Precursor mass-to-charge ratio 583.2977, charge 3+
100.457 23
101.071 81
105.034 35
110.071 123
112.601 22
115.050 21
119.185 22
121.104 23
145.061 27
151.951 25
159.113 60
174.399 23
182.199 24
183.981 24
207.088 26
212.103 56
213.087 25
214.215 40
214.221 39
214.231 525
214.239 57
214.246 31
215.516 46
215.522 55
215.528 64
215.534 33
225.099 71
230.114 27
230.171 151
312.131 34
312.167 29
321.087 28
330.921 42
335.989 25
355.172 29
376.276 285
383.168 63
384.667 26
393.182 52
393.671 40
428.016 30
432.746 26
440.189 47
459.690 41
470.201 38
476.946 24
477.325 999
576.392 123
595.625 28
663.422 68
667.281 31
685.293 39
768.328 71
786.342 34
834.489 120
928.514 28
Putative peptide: ASSHSSQTQGGGSVTK[TMT6plex]
Certainty: high
Chemical formula: C67[13C]4H119N22[15N]O28
Theoretical neutral mass: 1746.8699 Da
Error: +0.8 ppm
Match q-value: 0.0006
Source protein: Prelamin-A/C (LMNA, P02545)
Location: 402-417
What each peak is: y1+ (376.276), y2+ (477.325), y3+ (576.392), y4+ (663.422), y7+ (834.489), b4+ (383.168), b5+ (470.201), b7+ (685.293), b8+ (786.342), b8++ (393.671), b7-H2O+ (667.281), b8-H2O+ (768.328), b8-H2O++ (384.667), a4+ (355.172), int(GG) (115.050), int(GS) (145.061), int(SH-H2O) (207.088), int(QT-H2O) (212.103), int(SH) (225.099), int(QT) (230.114), int(SSH) (312.131), int(HSSQ) (440.189), imm. Q (101.071), imm. H (110.071), intact tag (230.171)

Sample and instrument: Species sampled: Homo sapiens. Experimental condition: strain: iPSC line with NKX2-1 GFP and SFTPC tdTomato reporters; material: iPSC-derived alveolar epithelial type 2 cells; genotype: doxycycline-inducible KRAS G12D in AAVS1; extract: whole proteome; tmt mix: doxycycline vs vehicle. Digestion was done with trypsin. Acquired on Q Exactive HF-X. Peaks come from MaxQuant's processed lists, in which most multiply charged fragments are given as 1+.